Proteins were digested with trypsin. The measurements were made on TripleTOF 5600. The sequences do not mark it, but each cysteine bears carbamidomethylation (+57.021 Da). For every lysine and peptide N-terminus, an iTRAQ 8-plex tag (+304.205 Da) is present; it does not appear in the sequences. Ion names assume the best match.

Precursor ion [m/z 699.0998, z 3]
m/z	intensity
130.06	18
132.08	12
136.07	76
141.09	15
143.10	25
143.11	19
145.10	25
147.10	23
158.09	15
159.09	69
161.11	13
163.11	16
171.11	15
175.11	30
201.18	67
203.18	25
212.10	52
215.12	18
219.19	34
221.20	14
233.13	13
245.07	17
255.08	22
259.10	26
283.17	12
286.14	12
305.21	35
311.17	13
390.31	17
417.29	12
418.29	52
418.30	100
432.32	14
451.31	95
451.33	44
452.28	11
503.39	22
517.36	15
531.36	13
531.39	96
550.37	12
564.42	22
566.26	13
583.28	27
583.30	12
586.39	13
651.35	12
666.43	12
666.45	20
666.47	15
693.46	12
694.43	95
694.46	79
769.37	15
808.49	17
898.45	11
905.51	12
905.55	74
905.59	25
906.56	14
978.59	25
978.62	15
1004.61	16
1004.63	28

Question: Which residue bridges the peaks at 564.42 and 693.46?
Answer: A residue mass of 129.04, that of glutamate (E), matches the observed gap of 129.04.

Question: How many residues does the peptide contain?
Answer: Residues: 13.

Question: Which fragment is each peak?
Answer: 564.42 = y2 | 693.46 = y3 | 808.49 = y4 | 978.59 = y6 | 418.30 = b1 | 531.39 = b2 | 694.46 = b3 | 905.55 = b5 | 1004.61 = b6 | 452.28 = y5-H2O++ | 390.31 = a1 | 503.39 = a2 | 666.45 = a3 | 286.14 = internal GID | 311.17 = internal PNV

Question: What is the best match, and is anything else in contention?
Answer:
1. LLYPNVIGIDELK, 0.99

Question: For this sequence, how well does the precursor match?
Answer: The theoretical value, m/z 699.0923, yields a relative error of +10.8 ppm.

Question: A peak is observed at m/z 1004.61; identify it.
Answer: You are looking at b6 at m/z 1004.61, which corresponds to the first 6 residues (LLYPNV), charge 1+.